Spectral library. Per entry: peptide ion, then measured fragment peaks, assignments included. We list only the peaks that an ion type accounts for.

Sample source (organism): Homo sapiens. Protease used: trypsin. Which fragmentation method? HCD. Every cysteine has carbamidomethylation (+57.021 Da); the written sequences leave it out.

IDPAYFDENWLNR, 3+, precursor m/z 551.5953
102.055	22	immonium E
120.081	100	immonium F
136.076	53	immonium Y
141.102	35	int PA-28
159.092	83	immonium W
169.097	56	int PA
175.119	32	y1
201.124	38	a2
217.082	6	int DE-28
229.119	28	b2
235.108	13	int AY
245.077	11	int DE
263.103	13	int FD
272.135	16	y2-17
284.124	21	int DPA
286.154	8	y4-17^2+
289.162	53	y2
332.160	33	int PAY
397.208	10	b4
402.246	79	y3
447.187	8	int DPAY
479.228	9	int PAYF
560.272	17	b5
588.326	51	y4
594.256	29	int PAYFD
620.272	7	y9-17^2+
685.343	10	y5-17
702.369	31	y5
814.389	9	y6-17
831.411	16	y6
929.414	13	y7-17
946.437	21	y7
1076.482	7	y8-17
1093.509	20	y8
1256.578	15	y9
1327.603	7	y10
Match probability: 99%

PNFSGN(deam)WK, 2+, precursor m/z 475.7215
120.081	27	immonium F
129.102	36	y1-18
130.087	39	y1-17
147.113	35	y1
159.092	20	immonium W
184.109	14	a2
195.077	3	b2-17
212.103	50	b2
234.124	7	int NF-28
235.108	4	int FS
262.119	4	int NF
274.119	4	int N(deam)W-28
302.115	3	int N(deam)W
315.183	3	y2-18
316.166	10	y2-17
333.192	100	y2
359.170	10	b3
448.220	9	y3
505.242	11	y4
592.272	17	y5
618.253	12	b6
721.334	3	y6-18
739.343	22	y6
836.357	9	y7-17
853.384	41	y7
Match probability: 99%

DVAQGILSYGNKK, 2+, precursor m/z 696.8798
101.071	19	immonium Q
129.102	53	y1-18
130.086	9	y1-17
136.076	26	immonium Y
143.118	6	int VA-28
147.113	16	y1
171.112	7	int VA
173.128	11	int LS-28
183.112	4	int LS-18
186.087	7	int QG
187.107	100	a2
200.103	25	int AQ
201.123	8	int LS
215.102	73	b2
243.144	6	int NK
251.103	4	int SY
257.124	14	int AQG
275.207	8	y2
286.139	19	b3
299.171	8	int VAQ
370.211	5	int AQGI
371.238	6	y3-18
389.250	6	y3
429.246	5	y4-17
446.271	19	y4
471.219	10	b5
545.307	7	y10-18^2+
545.801	9	y10-17^2+
589.833	5	y11^2+
609.337	17	y5
679.341	4	y6-17
809.450	43	y7
922.535	11	y8
962.531	6	y9-17
979.556	46	y9
1090.592	9	y10-17
1107.608	5	y10
1178.651	9	y11
Match probability: 99%